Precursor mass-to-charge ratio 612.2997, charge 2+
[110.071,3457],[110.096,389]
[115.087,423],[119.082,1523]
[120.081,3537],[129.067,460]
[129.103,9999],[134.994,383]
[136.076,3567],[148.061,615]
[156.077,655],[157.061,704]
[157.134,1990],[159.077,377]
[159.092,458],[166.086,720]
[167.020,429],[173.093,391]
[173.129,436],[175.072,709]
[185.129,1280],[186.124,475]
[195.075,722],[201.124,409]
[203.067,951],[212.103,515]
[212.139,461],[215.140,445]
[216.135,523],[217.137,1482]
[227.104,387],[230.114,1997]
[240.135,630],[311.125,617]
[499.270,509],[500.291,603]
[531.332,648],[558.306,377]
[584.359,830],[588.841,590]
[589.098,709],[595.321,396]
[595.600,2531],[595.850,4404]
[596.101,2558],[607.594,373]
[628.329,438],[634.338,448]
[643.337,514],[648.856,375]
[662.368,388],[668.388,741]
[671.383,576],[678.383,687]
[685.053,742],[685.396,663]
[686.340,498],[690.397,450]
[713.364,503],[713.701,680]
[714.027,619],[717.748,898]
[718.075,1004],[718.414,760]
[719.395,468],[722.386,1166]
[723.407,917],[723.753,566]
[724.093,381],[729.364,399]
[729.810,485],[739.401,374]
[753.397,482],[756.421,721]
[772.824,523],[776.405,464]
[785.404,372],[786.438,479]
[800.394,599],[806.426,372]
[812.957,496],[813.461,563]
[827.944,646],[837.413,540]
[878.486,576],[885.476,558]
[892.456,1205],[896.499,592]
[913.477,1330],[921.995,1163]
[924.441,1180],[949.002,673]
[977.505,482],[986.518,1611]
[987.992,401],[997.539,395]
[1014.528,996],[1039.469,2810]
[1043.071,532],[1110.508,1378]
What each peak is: y1 +E (148.061), y2 +Y (311.125), y6 (722.386), y7 +D (837.413), y8 +S (924.441), y9 +D (1039.469), y10 +A (1110.508), b2 +LA (185.129), b8 (800.394), b9 +L (913.477), a2 (157.134), a9 (885.476), Y immonium (136.076)
First choice: LADSDARALYE
P(correct): 99%
Close rivals: none close
Elemental formula: C52H82N14O20
Explained intensity: 19%
Cleavages seen: 8 of 10
Protein match: Annexin A1 (ANXA1, P04083)
Position in protein: 198-208
Species: Homo sapiens
Precursor neutral mass: 1222.585 Da

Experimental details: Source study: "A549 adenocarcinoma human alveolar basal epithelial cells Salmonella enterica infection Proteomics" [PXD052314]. The study's record names Escherichia coli and Homo sapiens. Sample details: strain: A549; material: cells. The workflow contained no protease digestion step. Which instrument and fragmentation? Orbitrap Exploris 480 and HCD.